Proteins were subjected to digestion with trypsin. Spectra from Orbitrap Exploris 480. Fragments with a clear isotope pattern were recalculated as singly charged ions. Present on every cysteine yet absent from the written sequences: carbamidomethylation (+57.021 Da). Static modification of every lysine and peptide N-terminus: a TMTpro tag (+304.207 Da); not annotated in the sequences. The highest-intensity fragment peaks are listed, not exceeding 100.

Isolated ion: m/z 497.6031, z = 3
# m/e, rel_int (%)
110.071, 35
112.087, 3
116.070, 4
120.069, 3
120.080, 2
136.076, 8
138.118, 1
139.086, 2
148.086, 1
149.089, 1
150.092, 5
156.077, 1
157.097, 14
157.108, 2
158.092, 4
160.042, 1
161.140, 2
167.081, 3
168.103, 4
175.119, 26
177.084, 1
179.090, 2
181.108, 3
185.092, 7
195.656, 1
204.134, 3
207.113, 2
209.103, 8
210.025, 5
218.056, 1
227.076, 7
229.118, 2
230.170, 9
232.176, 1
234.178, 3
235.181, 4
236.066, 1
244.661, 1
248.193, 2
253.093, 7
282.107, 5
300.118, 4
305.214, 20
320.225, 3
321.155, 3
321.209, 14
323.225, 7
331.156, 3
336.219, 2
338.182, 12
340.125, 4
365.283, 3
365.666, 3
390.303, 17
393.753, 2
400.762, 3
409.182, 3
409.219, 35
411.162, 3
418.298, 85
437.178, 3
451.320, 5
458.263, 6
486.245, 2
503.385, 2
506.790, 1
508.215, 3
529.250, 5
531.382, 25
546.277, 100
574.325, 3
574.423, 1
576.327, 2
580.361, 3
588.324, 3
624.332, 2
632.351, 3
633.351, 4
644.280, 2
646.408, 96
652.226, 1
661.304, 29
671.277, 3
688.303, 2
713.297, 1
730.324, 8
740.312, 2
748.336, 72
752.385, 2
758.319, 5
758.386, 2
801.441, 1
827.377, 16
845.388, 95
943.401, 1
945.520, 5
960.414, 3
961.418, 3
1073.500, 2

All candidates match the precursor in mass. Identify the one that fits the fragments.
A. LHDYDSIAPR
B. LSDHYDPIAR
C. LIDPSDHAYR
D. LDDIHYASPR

Chosen: C (LIDPSDHAYR). Matched b and y ions stand at 3 for A, 3 for B, 14 for C and 3 for D.

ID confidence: almost certain, 99%
Peak labels:
m/z 175.119: y1
m/z 338.182: y2
m/z 409.219: y3
m/z 546.277: y4
m/z 661.304: y5
m/z 331.156: y5++
m/z 748.336: y6
m/z 845.388: y7
m/z 960.414: y8
m/z 1073.500: y9
m/z 418.298: b1
m/z 531.382: b2
m/z 646.408: b3
m/z 945.520: b6
m/z 157.108: y1-H2O
m/z 158.092: y1-NH3
m/z 321.155: y2-NH3
m/z 529.250: y4-NH3
m/z 644.280: y5-NH3
m/z 730.324: y6-H2O
m/z 365.666: y6-H2O++
m/z 827.377: y7-H2O
m/z 390.303: a1
m/z 503.385: a2
m/z 157.097: internal-PS-CO
m/z 167.081: internal-PS-H2O
m/z 181.108: internal-HA-CO
m/z 185.092: internal-PS
m/z 209.103: internal-HA
m/z 229.118: internal-ID
m/z 253.093: internal-DH
m/z 282.107: internal-DPS-H2O
m/z 300.118: internal-DPS
m/z 340.125: internal-SDH
m/z 411.162: internal-SDHA
m/z 437.178: internal-PSDH
m/z 508.215: internal-PSDHA
m/z 671.277: internal-PSDHAY
m/z 110.071: immonium H
m/z 112.087: immonium R-NH3
m/z 136.076: immonium Y
m/z 305.214: whole tag
m/z 961.418: y8 M+1